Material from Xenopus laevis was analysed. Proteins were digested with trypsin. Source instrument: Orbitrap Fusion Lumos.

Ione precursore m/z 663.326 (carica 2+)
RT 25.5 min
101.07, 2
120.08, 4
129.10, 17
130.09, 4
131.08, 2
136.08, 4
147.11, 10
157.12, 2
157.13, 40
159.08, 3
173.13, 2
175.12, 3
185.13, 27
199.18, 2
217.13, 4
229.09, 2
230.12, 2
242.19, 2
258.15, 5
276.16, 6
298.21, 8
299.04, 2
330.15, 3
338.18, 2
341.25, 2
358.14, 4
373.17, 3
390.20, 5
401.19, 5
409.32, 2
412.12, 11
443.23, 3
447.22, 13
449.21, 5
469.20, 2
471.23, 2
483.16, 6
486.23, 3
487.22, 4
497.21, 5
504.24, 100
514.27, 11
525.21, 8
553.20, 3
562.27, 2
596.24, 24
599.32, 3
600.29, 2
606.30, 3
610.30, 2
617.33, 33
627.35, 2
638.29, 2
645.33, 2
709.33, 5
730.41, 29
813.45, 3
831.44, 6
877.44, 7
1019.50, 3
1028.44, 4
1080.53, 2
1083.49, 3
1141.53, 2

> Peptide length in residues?
Number of residues: 12.

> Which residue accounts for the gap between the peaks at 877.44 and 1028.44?
Measured gap 151.00 versus residue mass 150.99: a match to cysteine (C) with trioxidation.

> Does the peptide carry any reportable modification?
Yes (trioxidation on C4 and oxidation on M5).

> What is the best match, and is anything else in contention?
AILC[Trioxidation]M[Oxidation]LLGGNEK (confidence 90%)

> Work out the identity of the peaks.
  504.24 y5
  157.13 a2
  617.33 y6
  730.41 y7
  185.13 b2
  596.24 b5
  129.10 y1-18
  447.22 y4
  412.12 LC[Trioxidation]M[Oxidation] internal
  147.11 y1
  298.21 b3
  525.21 ILC[Trioxidation]M[Oxidation] internal
  877.44 y8
  276.16 y2
  709.33 b6
  390.20 y3
  449.21 b4
  258.15 y2-18
  358.14 GGNE internal
  1028.44 y9
  487.22 y5-17
  130.09 y1-17
  373.17 y3-17
  599.32 y6-18
  813.45 y8-64
  486.23 y5-18
  645.33 b6-64
  1141.53 y10
  229.09 GGN internal
  600.29 y6-17
  299.04 C[Trioxidation]M[Oxidation] internal

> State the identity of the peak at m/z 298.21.
The signal at m/z 298.21 is annotated b3: the first 3 residues (AIL), charge 1+.

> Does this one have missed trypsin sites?
There are none.